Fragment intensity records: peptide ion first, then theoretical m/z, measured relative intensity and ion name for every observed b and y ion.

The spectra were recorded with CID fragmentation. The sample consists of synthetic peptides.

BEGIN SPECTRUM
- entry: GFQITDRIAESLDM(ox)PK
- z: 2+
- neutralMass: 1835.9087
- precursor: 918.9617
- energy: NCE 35
  Ion m/z Abund [%]       ion
-----------------------------
  333.156         4        b3
  391.201        25        y3
  446.240         2        b4
  466.253         1      b8^2
  501.772         1      b9^2
  506.228         4        y4
  510.258         1      y9^2
  547.287         2        b5
  566.293         1     b10^2
  588.308        18     y10^2
  609.809         1     b11^2
  619.312         2        y5
  662.314         7        b6
  666.351         1     b12^2
  696.345         3     y12^2
  706.344        24        y6
  723.865         3     b13^2
  752.887         3     y13^2
  797.383         2     b14^2
  816.917         6     y14^2
  818.416         9        b7
  835.387         7        y7
  845.909         3     b15^2
  890.451         8     y15^2
  906.424         8        y8
  931.500         6        b8
 1002.537        14        b9
 1019.508         5        y9
 1131.579        44       b10
 1175.609        24       y10
 1218.611         7       b11
 1290.636         1       y11
 1331.695        10       b12
 1391.683         3       y12
 1446.722       100       b13
 1504.768         1       y13
 1593.758        29       b14
 1690.811         1       b15
END SPECTRUM

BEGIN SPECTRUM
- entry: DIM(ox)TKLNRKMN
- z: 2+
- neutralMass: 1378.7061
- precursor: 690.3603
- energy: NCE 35
  Ion m/z Abund [%]       ion
-----------------------------
  229.118         2        b2
  264.101         2        y2
  303.152         1      b5^2
  376.154         7        b3
  388.216         1      y6^2
  392.196         4        y3
  452.263         6      y7^2
  477.201         3        b4
  494.766         5      b8^2
  502.787         5      y8^2
  548.297         8        y4
  558.813        28      b9^2
  576.305        34      y9^2
  605.296         3        b5
  624.334        72     b10^2
  632.847       100     y10^2
  662.340        22        y5
  718.380         7        b6
  775.424        32        y6
  832.423         7        b7
  903.519        13        y7
  988.524         7        b8
 1004.567        14        y8
 1116.619         4        b9
 1151.602         2        y9
 1247.660         1       b10
 1264.686         1       y10
END SPECTRUM

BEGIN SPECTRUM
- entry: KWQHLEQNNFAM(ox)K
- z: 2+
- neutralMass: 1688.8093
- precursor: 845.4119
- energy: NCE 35
  Ion m/z Abund [%]       ion
-----------------------------
  294.148         5        y2
  315.182         3        b2
  365.185         7        y3
  443.240         3        b3
  499.224         5      y8^2
  512.254         5        y4
  532.767         3      b8^2
  580.299        26        b4
  624.296        12     y10^2
  626.297         4        y5
  663.323         6     b10^2
  688.325         8     y11^2
  693.383        17        b5
  698.841        10     b11^2
  740.340        31        y6
  781.364       100     y12^2
  822.426        21        b6
  868.398         9        y7
  950.484         8        b7
  997.441        20        y8
 1064.527         5        b8
 1110.525         8        y9
 1178.570         3        b9
 1247.584        21       y10
 1325.639        11       b10
 1375.642         3       y11
 1396.676         8       b11
 1543.711         2       b12
 1561.722         1       y12
END SPECTRUM

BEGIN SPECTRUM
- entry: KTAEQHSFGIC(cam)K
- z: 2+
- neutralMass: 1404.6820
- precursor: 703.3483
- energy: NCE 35
  Ion m/z Abund [%]       ion
-----------------------------
  230.150         2        b2
  301.187         2        b3
  307.143        22        y2
  348.177         1      b6^2
  356.178         1      y6^2
  420.228         2        y3
  424.708         1      y7^2
  430.230         5        b4
  465.227         1      b8^2
  477.249        13        y4
  488.737         1      y8^2
  493.738         1      b9^2
  550.280         9     b10^2
  553.258         3      y9^2
  558.288         3        b5
  588.777        14     y10^2
  624.317        17        y5
  630.296        19     b11^2
  639.301        47     y11^2
  695.347       100        b6
  711.349        13        y6
  782.379         7        b7
  848.408        22        y7
  929.448        11        b8
  976.467        13        y8
  986.469         5        b9
 1099.553        31       b10
 1105.510         7        y9
 1176.547        12       y10
 1259.584         6       b11
 1277.594         8       y11
END SPECTRUM

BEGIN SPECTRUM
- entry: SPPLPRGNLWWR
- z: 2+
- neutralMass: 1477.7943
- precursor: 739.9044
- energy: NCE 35
  Ion m/z Abund [%]       ion
-----------------------------
  282.145        27        b3
  353.206         5      b7^2
  361.198        14        y2
  395.229        30        b4
  410.227         7      b8^2
  416.217         1      y6^2
  492.282         4        b5
  494.267         8      y7^2
  542.794        41      y8^2
  547.278        23        y3
  559.809        11     b10^2
  599.336        18      y9^2
  647.862        90     y10^2
  648.383        90        b6
  660.362        20        y4
  696.388       100     y11^2
  705.404        20        b7
  774.405        12        y5
  819.447        14        b8
  831.426        61        y6
  932.531        39        b9
  987.527         4        y7
 1084.580        10        y8
 1118.611        71       b10
 1197.664        11        y9
 1294.717        15       y10
 1304.690        83       b11
 1391.770         1       y11
END SPECTRUM

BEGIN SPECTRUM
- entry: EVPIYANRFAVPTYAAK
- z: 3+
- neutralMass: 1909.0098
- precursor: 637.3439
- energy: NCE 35
  Ion m/z Abund [%]       ion
-----------------------------
  218.150         1        y2
  229.118         6        b2
  277.153         1      y5^2
  289.187         1        y3
  325.679        17      y6^2
  326.171        17        b3
  375.213         4      y7^2
  410.732         1      y8^2
  439.255         1        b4
  452.250         1        y4
  472.253         4      b8^2
  484.266         1      y9^2
  545.788         4      b9^2
  553.298         1        y5
  581.306        10     b10^2
  602.318         1        b5
  619.338        13     y11^2
  630.840         6     b11^2
  650.351        54        y6
  654.857        13     y12^2
  673.356         1        b6
  679.367         1     b12^2
  729.891         1     b13^2
  736.388        22     y13^2
  749.419        21        y7
  787.398         1        b7
  792.930         1     y14^2
  820.456         8        y8
  841.457       100     y15^2
  882.459         1     b16^2
  943.500         1        b8
  967.525         4        y9
 1161.605         1       b10
END SPECTRUM